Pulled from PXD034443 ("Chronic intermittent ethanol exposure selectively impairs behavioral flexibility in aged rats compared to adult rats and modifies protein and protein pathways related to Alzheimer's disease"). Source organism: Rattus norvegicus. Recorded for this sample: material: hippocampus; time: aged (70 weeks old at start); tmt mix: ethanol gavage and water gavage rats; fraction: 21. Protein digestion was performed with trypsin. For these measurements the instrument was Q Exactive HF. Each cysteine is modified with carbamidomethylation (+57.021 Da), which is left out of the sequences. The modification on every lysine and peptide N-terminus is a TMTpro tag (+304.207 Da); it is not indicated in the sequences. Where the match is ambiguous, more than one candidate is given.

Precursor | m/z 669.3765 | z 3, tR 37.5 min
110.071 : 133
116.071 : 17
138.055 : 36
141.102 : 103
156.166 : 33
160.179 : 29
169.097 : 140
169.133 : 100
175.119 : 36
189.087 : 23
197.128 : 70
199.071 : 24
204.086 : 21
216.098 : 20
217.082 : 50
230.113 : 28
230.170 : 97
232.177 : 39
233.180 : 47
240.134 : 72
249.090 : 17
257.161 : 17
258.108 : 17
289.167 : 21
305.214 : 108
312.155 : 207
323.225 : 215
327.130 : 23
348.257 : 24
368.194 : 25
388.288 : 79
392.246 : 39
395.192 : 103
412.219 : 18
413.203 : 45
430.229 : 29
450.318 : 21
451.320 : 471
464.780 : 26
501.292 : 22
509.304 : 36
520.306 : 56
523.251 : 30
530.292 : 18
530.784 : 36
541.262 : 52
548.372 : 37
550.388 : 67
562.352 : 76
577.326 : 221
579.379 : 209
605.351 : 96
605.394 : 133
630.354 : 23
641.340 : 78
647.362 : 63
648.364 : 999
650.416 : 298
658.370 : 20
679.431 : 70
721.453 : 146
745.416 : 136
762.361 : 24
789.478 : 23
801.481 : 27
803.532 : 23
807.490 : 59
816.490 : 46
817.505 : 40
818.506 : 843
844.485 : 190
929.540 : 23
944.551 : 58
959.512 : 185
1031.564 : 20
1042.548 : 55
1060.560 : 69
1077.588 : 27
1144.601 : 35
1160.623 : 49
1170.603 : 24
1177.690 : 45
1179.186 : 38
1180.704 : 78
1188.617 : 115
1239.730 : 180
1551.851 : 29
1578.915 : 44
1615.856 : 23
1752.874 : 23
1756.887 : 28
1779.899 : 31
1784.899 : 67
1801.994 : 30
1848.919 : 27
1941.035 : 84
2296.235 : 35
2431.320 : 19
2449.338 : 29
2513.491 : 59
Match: SQGAPVDTQPAAQK (confidence 0.99)
PTMs: only the fixed ones
Monoisotopic mass: 2005.1089 Da
Mass error: -0.6 ppm
Intensity explained: 64%
Bonds covered: 13 of 13
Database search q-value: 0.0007
Species: Rattus norvegicus
Observed mass: 2005.108 Da
Order not fixed by the main ion series: none
Annotation:
internal-AP-CO: 141.102
internal-AP: 169.097
internal-PV-CO: 169.133
internal-DT-CO: 189.087
internal-PV: 197.128
internal-DT-H2O: 199.071
internal-DT: 217.082
internal-TQ: 230.113
internal-PAA: 240.134
cleaved tag: 305.214
internal-PVD: 312.155
internal-QPAA: 368.194
b(1): 392.246
internal-PVDT: 413.203
y(1): 451.320
b(2): 520.306
internal-PVDTQ: 541.262
y(2)-NH3: 562.352
b(3): 577.326
y(2): 579.379
b(4)-H2O: 630.354
b(4): 648.364
y(3): 650.416
y(4): 721.453
b(5): 745.416
y(5)-NH3: 801.481
a(6): 816.490
y(5): 818.506
b(6): 844.485
y(6)-NH3: 929.540
b(7): 959.512
b(8)-H2O: 1042.548
b(8): 1060.560
a(9): 1160.623
b(9)-H2O: 1170.603
b(9): 1188.617